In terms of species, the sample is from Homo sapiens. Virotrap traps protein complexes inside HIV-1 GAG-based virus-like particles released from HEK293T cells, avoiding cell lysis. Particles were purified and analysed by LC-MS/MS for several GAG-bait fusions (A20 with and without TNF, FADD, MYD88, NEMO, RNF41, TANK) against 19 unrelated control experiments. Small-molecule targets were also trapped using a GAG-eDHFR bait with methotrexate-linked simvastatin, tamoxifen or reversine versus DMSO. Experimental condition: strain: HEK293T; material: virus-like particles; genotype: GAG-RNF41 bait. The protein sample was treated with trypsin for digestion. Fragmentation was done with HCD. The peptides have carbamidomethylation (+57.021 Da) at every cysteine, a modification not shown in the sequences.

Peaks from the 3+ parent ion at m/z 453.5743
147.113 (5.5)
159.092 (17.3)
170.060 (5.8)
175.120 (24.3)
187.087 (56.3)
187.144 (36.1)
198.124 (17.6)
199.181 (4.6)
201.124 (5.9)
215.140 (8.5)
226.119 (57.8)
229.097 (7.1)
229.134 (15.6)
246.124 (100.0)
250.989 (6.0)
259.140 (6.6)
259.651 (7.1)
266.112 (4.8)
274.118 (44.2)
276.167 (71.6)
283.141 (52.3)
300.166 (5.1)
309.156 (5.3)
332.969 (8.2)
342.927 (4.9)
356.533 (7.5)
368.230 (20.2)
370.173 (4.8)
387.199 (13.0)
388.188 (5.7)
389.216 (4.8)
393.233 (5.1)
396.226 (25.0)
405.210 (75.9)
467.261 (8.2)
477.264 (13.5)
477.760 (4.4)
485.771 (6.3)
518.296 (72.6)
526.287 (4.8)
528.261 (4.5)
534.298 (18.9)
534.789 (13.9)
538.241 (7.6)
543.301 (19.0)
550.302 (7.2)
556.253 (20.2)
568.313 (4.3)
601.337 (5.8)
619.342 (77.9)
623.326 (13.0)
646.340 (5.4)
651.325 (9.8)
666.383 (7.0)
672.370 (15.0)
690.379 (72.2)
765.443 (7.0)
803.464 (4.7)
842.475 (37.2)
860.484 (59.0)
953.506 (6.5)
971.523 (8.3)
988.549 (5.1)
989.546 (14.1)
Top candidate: SWPQGLATLETR
P(correct): 99%
PTMs: none
Monoisotopic mass: 1357.6990 Da
Error: +1.5 ppm
Explained intensity: 80%
Bonds covered: 10 of 11
Precursor neutral mass: 1357.701 Da
Ion assignments: 159.092 (imm(W)), 175.120 (y1), 187.144 (int TL-CO), 198.124 (int PQ-CO), 215.140 (int TL), 226.119 (int PQ), 246.124 (a2), 259.140 (y2-NH3), 259.651 (y4++), 274.118 (b2), 276.167 (y2), 283.141 (int PQG), 387.199 (y3-H2O), 388.188 (y3-NH3), 393.233 (y7-H2O++), 396.226 (int PQGL), 405.210 (y3), 467.261 (int PQGLA), 485.771 (y9-H2O++), 518.296 (y4), 528.261 (a5), 534.298 (y10-H2O++), 534.789 (y10-NH3++), 538.241 (b5-H2O), 543.301 (y10++), 556.253 (b5), 568.313 (int PQGLAT), 601.337 (y5-H2O), 619.342 (y5), 651.325 (b6-H2O), 672.370 (y6-H2O), 690.379 (y6), 803.464 (y7), 842.475 (y8-H2O), 860.484 (y8), 971.523 (y9-NH3), 988.549 (y9)